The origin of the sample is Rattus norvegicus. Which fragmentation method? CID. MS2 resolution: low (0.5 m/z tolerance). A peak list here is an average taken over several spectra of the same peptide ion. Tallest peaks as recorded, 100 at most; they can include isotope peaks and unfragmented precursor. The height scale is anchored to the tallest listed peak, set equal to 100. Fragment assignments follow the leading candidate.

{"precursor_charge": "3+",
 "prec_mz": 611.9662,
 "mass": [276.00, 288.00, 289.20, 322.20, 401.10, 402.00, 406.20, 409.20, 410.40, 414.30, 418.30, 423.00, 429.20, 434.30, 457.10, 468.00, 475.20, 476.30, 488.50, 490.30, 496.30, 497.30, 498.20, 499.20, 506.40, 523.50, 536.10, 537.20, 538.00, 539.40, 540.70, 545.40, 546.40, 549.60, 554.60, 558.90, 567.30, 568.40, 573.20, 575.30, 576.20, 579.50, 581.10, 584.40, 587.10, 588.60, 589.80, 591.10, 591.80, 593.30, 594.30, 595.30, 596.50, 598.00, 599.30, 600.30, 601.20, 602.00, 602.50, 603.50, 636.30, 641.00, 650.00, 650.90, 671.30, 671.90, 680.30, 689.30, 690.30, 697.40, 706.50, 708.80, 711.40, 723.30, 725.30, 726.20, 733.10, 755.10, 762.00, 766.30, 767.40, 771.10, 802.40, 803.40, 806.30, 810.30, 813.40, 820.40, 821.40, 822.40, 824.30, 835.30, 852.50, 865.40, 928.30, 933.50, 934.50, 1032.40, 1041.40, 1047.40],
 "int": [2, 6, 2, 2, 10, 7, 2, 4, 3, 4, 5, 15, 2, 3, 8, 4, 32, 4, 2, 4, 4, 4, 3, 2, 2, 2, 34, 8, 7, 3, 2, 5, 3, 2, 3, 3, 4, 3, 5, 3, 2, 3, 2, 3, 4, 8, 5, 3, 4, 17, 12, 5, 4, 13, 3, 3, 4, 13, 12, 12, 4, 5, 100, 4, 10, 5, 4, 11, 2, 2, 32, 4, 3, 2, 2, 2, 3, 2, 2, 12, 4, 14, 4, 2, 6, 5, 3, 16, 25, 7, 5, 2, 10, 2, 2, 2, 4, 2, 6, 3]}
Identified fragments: b4-H2O 401.10; y3 423.00; y7^2 475.20; b6 573.20; y10^2 602.50; y5 650.00; y5 M+1 650.90; y12-NH3^2 or y12-H2O^2 671.30; b14^2 706.50; b15^2 771.10
Putative peptide: EAAFGPGTGPIWLNEM[Oxidation]K
Confidence: firm
Mods: oxidation on M16
Calculated mass: 1832.8767 Da
Bond coverage: 6 of 16
Residues whose order the peaks leave open: E1-P6, T8-P10, I11-W12, L13-N14, M16-K17